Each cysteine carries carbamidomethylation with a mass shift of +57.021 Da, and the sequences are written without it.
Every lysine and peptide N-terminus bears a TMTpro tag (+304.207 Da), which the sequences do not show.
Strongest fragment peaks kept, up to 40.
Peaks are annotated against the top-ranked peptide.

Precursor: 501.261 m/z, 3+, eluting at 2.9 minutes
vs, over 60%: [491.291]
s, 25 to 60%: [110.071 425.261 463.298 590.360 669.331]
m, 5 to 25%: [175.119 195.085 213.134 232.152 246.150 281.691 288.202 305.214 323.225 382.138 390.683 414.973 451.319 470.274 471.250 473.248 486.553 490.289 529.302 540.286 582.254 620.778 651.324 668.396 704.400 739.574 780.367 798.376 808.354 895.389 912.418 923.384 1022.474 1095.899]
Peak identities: 175.119: y1, 288.202: y2, 425.261: y3, 213.134: y3++, 540.286: y4, 669.331: y5, 798.376: y6, 912.418: y7, 491.291: b1, 590.360: b2, 704.400: b3, 651.324: y5-H2O, 780.367: y6-H2O, 390.683: y6-H2O++, 895.389: y7-NH3, 463.298: a1, 382.138: internal EDH, 110.071: imm H, 305.214: cleaved tag
First choice: WVNEEDHLR (99%)
PTMs: only the fixed ones; Molecular formula: C60[13C]7H101N17[15N]2O20; Explained intensity: 68%; Cleavages seen: 8 of 8; Peptide ends: one end was not made by the enzyme; Stretches of unproven order: none

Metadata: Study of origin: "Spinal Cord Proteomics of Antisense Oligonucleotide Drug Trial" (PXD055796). The analysed material came from Homo sapiens. Recorded for this sample: run type: fraction series; material: spinal cord tissue; extract: high-pH reversed-phase peptide fraction; fraction: 54. The protein sample was treated with trypsin for digestion. The fragmentation method was HCD, and the measurements were made on Orbitrap Astral.